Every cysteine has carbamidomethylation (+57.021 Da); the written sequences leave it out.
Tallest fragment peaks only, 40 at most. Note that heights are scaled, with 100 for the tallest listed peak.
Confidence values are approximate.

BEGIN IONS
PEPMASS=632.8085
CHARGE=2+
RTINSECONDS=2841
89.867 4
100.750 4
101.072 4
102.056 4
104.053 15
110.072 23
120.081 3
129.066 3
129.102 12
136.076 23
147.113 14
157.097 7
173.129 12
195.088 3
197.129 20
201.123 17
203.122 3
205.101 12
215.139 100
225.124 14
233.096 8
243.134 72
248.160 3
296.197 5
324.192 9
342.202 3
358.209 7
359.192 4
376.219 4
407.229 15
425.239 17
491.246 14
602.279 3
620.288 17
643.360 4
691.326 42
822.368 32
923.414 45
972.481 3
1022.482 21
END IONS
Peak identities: Imm-Q 101.072, a1 102.056, Imm-M 104.053, y1-H2O 129.102, y1 147.113, internal-VT-CO 173.129, internal-VT 201.123, internal-TM-CO 205.101, a2 215.139, b2-H2O 225.124, internal-TM 233.096, b2 243.134, y2 248.160, b3-H2O 324.192, b3 342.202, y3-H2O 358.209, y3-NH3 359.192, y3 376.219, b4-H2O 425.239, y4 491.246, y5-H2O 602.279, y5 620.288, y6 691.326, y7 822.368, y8 923.414, y9 1022.482
Best match: ELVTMAEDQTK (confidence 0.99)
Mass error: +0.6 ppm
Intensity explained: 81%
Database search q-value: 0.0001
Precursor neutral mass: 1263.602 Da

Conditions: The proteins were cleaved with trypsin. Which instrument? Q Exactive.